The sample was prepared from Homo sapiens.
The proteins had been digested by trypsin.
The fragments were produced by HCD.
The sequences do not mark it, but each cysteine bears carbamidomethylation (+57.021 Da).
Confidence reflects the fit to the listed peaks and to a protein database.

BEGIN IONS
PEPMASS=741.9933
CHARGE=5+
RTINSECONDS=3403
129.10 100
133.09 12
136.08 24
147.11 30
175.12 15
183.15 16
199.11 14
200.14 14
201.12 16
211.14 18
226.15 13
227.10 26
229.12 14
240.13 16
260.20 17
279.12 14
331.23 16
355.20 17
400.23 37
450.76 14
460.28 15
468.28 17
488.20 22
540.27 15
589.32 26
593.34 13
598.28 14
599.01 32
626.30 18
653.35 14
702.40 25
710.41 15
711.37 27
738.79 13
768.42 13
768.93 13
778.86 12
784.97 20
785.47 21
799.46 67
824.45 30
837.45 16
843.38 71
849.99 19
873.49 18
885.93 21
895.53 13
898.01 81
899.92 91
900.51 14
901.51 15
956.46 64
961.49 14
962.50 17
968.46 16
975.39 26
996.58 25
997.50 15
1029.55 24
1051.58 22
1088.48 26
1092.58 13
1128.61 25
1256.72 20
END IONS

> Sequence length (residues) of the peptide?
Residues: 33.

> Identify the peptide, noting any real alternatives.
  KKDDDDEEIGGPKEELIPEKLAKVETPLEEAIK [99%]

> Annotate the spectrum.
129.10: b(2)++
147.11: y(1)
183.15: IP-CO internal
199.11: TP internal
200.14: AK internal
201.12: VE-CO internal
211.14: IP internal
226.15: PK internal
227.10: PE internal
229.12: VE internal
260.20: y(2)
331.23: y(3)
355.20: b(3)-NH3
400.23: y(7)++
450.76: y(8)++
460.28: y(4)
468.28: IPEK internal
488.20: b(8)++
540.27: PLEEA internal
589.32: y(5)
599.01: y(16)+++
653.35: PLEEAI internal
702.40: y(6)
710.41: PKEELI internal
778.86: b(14)++
784.97: y(14)++
785.47: y(14)++ isotope
799.46: y(7)
843.38: b(15)++
873.49: y(24)+++
898.01: y(16)++
899.92: b(16)++
900.51: y(8)
901.51: y(8) isotope
956.46: b(17)++
975.39: b(8)
1029.55: y(9)
1088.48: b(9)
1128.61: y(10)
1256.72: y(11)

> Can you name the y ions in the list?
y1, y2, y3, y4, y5, y6, y7, y8, y9, y10, y11, y14, y16 and y24.

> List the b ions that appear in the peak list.
b2, b8, b9, b14, b15, b16 and b17.

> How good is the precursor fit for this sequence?
Calculated m/z: 741.9922; error: +1.4 ppm.